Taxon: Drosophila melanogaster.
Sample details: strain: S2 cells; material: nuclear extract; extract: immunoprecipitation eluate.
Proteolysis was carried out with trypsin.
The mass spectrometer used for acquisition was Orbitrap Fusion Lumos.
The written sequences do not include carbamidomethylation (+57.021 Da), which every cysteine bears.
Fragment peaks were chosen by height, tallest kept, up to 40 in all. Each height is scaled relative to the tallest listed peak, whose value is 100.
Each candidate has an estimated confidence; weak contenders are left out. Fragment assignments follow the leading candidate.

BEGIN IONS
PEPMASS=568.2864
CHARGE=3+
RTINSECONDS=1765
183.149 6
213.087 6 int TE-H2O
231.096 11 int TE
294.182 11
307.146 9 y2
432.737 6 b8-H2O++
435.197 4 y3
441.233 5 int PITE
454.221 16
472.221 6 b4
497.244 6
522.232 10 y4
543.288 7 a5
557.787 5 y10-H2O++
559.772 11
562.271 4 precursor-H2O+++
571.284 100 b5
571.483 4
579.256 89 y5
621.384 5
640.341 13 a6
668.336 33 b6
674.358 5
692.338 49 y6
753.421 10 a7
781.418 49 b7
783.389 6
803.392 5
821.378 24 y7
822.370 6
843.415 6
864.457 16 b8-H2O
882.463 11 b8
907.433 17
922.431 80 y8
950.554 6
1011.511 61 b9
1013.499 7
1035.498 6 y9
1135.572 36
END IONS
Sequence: ERDAVPITEIGSQCK
How sure: confident
Monoisotopic mass: 1701.8356 Da
Error: +1.0 ppm
Cleavages seen: 10 of 14
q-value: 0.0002
Observed mass: 1701.837 Da